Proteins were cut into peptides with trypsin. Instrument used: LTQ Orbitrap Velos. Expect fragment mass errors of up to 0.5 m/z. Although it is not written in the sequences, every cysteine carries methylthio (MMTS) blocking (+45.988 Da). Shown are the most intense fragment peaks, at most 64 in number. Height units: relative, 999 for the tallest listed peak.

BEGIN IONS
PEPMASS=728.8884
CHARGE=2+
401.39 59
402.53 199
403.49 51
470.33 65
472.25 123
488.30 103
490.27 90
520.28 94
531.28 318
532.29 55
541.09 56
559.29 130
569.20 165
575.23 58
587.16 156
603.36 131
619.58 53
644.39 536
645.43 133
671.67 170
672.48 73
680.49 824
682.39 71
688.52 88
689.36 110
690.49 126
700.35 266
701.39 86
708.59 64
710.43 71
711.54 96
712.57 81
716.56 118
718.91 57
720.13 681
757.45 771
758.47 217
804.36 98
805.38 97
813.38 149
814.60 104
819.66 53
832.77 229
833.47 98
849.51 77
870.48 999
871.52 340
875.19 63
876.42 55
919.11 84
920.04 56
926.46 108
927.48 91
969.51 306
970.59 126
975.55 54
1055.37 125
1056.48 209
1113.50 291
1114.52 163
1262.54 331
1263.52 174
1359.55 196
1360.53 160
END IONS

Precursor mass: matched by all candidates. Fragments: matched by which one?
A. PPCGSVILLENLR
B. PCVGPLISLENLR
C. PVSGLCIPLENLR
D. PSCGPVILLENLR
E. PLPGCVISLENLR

Answer: A (PPCGSVILLENLR).

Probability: 99%
Identified fragments: [(531.28, "y4"), (644.39, "y5"), (757.45, "y6"), (870.48, "y7"), (969.51, "y8"), (1056.48, "y9"), (1113.50, "y10"), (1262.54, "y11"), (1359.55, "y12"), (680.49, "y12++"), (488.30, "b5"), (587.16, "b6"), (700.35, "b7"), (813.38, "b8"), (926.46, "b9"), (1055.37, "b10"), (470.33, "b5-H2O"), (569.20, "b6-H2O"), (682.39, "b7-H2O"), (720.13, "precursor-H2O++"), (532.29, "y4 iso1"), (645.43, "y5 iso1"), (701.39, "b7 iso1"), (758.47, "y6 iso1"), (871.52, "y7 iso1"), (970.59, "y8 iso1"), (1114.52, "y10 iso1"), (1263.52, "y11 iso1"), (1360.53, "y12 iso1")]